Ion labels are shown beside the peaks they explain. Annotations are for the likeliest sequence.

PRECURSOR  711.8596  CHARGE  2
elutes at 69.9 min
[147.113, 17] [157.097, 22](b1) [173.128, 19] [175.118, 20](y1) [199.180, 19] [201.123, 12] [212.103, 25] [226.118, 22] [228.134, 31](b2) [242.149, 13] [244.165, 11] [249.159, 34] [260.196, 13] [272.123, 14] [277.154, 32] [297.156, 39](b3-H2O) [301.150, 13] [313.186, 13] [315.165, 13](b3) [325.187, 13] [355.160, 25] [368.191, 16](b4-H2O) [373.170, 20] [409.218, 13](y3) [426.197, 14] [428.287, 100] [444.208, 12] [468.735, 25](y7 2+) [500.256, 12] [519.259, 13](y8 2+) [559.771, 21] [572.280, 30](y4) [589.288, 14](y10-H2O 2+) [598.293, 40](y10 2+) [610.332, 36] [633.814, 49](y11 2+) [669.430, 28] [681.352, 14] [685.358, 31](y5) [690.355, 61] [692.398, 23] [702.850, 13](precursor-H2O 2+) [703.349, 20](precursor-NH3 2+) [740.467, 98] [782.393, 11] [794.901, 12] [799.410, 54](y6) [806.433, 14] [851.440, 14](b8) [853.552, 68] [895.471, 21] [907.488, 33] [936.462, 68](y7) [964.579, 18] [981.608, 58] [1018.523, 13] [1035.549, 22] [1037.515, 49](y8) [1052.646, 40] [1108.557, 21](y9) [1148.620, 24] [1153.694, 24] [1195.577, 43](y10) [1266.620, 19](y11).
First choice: [Carbamyl]-IASATHNIYAYR, probability 99%
Mods: carbamylation on the N-terminus | Formula: C63H95N19O19 | Mass error: -0.4 ppm | Intensity explained: 38% | Stretches of unproven order: A10-Y11

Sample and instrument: Taxon: Homo sapiens. Conditions of this sample: strain: NB4; material: cells; medium: RPMI-1640; method: label-free nanoLC-MS/MS, Q Exactive, Top10 HCD. The protein sample was treated with trypsin for digestion. Fragmentation by HCD.